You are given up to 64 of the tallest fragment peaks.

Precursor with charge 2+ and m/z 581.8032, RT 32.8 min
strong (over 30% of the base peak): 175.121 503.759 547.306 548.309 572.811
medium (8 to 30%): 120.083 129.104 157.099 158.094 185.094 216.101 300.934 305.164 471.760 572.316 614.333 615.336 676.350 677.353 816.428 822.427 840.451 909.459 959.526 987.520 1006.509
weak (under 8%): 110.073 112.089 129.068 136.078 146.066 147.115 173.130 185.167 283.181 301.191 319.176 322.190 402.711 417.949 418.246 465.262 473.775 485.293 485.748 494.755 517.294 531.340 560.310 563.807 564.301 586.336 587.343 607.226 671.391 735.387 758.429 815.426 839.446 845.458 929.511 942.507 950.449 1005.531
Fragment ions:
- 175.121: y1
- 319.176: y3
- 418.246: y4
- 735.387: y7
- 822.427: y8
- 909.459: y9
- 1006.509: y10
- 503.759: y10^2
- 157.099: b2
- 158.094: y1-17
- 671.391: y7-64
- 758.429: y8-64
- 402.711: y8-18^2
- 845.458: y9-64
- 942.507: y10-64
- 471.760: y10-64^2
- 494.755: y10-18^2
- 129.104: a2
- 112.089: imm(R-17)
Candidates, best first:
#1 GVPSSGM(+15.99)IVSGR (firm)
Precursor mass error: +9.1 ppm
Share of listed intensity explained: 40%
Backbone bonds with an ion: 7 of 11
Observed mass: 1161.592 Da
Likely also present: AGSIREPQFR, charge 2, m/z 580.82; its peaks: b2 129.068, b3 216.101, y2 322.190, y4 547.306, b6 614.333, y5 676.350, b8 839.446

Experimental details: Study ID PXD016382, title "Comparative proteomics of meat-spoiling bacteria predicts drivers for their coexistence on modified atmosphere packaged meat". Sample details: material: bacterial cells; medium: meat simulation medium; time: exponential growth phase. The protease used was trypsin. Spectra were acquired by HCD fragmentation; the instrument was Q Exactive HF-X.